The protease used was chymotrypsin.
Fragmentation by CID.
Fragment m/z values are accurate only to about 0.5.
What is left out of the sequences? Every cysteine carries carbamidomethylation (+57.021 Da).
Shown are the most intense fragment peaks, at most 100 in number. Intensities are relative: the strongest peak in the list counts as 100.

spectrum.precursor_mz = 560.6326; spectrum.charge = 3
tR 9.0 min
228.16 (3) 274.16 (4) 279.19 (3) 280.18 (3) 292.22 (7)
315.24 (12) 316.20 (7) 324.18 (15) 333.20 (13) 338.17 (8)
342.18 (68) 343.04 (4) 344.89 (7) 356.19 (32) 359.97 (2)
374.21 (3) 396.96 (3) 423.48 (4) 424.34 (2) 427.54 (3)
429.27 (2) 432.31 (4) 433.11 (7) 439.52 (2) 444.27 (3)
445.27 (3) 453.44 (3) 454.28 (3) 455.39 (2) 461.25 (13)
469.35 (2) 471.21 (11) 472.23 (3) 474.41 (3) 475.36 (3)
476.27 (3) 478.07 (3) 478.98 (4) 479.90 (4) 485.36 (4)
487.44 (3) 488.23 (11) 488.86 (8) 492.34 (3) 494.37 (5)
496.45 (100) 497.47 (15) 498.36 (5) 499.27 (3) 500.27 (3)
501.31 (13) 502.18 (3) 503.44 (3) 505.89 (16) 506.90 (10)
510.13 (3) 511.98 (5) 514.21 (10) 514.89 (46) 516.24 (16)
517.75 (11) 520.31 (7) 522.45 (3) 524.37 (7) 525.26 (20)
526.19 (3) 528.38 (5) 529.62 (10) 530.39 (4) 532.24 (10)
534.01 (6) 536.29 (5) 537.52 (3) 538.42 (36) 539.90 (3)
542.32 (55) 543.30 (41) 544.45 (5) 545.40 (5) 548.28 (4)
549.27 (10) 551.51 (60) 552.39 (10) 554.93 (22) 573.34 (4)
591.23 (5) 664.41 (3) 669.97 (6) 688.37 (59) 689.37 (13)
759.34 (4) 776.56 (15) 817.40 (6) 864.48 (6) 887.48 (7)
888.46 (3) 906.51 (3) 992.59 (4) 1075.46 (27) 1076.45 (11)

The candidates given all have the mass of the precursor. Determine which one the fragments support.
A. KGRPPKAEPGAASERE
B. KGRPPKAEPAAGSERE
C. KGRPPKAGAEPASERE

Candidate C. How many b and y ions does each candidate match? 14 for A, 13 for B and 20 for C.

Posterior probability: 99%
Explained peaks: 324.18 = b3-H2O, 333.20 = b6 2+, 342.18 = b3, 433.11 = y3, 488.23 = b10-NH3 2+ or b10-H2O 2+, 496.45 = b10 2+, 520.31 = y4, 536.29 = b5, 554.93 = precursor-H2O 3+, 591.23 = y5, 664.41 = b6, 688.37 = y6, 689.37 = y6 isotope, 776.56 = y15 2+, 817.40 = y7, 992.59 = b10